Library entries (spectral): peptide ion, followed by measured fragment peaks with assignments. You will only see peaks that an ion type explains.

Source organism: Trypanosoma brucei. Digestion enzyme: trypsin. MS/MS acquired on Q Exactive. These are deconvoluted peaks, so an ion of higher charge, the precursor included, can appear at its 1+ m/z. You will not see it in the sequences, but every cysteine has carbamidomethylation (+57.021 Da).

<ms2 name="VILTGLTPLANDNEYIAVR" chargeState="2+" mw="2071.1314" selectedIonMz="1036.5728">
<mz_values>136.076 175.120 185.165 211.144 213.160 215.140 254.151 272.161 326.243 345.224 373.208 385.244 427.292 456.320 458.308 466.302 484.316 597.396 621.376 680.431 864.455 865.446 979.476 1093.536 1164.568 1259.630 1374.703 1475.746</mz_values>
<intensity_values>53 67 98 22 140 53 50 72 30 52 33 39 30 29 28 38 91 32 23 31 58 25 26 67 99 50 999 195</intensity_values>
<annotation>"imm(Y)" "y1" "a2" "int. PL" "b2" "int. LT" "int. LTG-H2O" "int. LTG" "b3" "y3" "int. TGLT" "int. ILTG" "b4" "a5" "y4" "b5-H2O" "b5" "b6" "y5" "b7-H2O" "y7" "y16-NH3^2" "y8" "y9" "y10" "y11-H2O" "y12" "y13"</annotation>
</ms2>
Est. probability: 99%

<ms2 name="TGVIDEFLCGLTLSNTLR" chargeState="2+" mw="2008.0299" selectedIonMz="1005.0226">
<mz_values>120.081 159.077 175.120 229.118 245.077 258.146 343.235 358.162 371.231 389.252 392.146 468.244 486.259 503.296 505.229 590.325 597.290 615.300 703.414 734.375 744.352 762.365 804.460 917.536 974.565 1117.569 1134.596 1247.681 1394.750 1523.801 1638.818</mz_values>
<intensity_values>130 97 92 61 47 412 38 64 26 40 62 47 54 65 44 208 56 57 175 28 36 51 406 61 619 32 999 504 247 67 244</intensity_values>
<annotation>"imm(F)" "b2" "y1" "int. ID" "int. DE" "b3" "a4" "int. IDE" "b4" "y3" "int. DEF" "b5-H2O" "b5" "y4" "int. IDEF" "y5" "b6-H2O" "b6" "y6" "a7" "b7-H2O" "b7" "y7" "y8" "y9" "y10-NH3" "y10" "y11" "y12" "y13" "y14"</annotation>
</ms2>
Est. probability: 99%